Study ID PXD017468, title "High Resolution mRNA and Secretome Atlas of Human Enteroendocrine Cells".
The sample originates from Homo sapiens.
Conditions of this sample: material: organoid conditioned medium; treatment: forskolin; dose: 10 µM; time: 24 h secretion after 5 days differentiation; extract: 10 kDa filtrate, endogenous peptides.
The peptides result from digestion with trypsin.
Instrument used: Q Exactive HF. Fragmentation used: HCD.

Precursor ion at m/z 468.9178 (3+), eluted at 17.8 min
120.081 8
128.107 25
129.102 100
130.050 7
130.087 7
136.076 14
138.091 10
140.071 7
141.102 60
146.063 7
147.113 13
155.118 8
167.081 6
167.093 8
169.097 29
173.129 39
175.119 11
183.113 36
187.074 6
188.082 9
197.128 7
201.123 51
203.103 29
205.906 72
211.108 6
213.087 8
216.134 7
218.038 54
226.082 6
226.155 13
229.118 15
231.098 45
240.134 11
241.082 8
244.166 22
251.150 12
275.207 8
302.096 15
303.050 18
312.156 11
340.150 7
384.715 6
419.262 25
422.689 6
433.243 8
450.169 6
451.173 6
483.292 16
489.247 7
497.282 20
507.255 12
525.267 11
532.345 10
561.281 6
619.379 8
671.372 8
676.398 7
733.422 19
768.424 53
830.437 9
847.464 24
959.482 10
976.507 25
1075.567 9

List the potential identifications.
{"VTEVENGGSLGSKK": "almost certain"}

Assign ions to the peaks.
147.113 = y1 | 275.207 = y2 | 419.262 = y4 | 532.345 = y5 | 619.379 = y6 | 676.398 = y7 | 733.422 = y8 | 847.464 = y9 | 976.507 = y10 | 1075.567 = y11 | 201.123 = b2 | 129.102 = y1-H2O | 130.087 = y1-NH3 | 830.437 = y9-NH3 | 959.482 = y10-NH3 | 183.113 = b2-H2O | 312.156 = b3-H2O | 173.129 = a2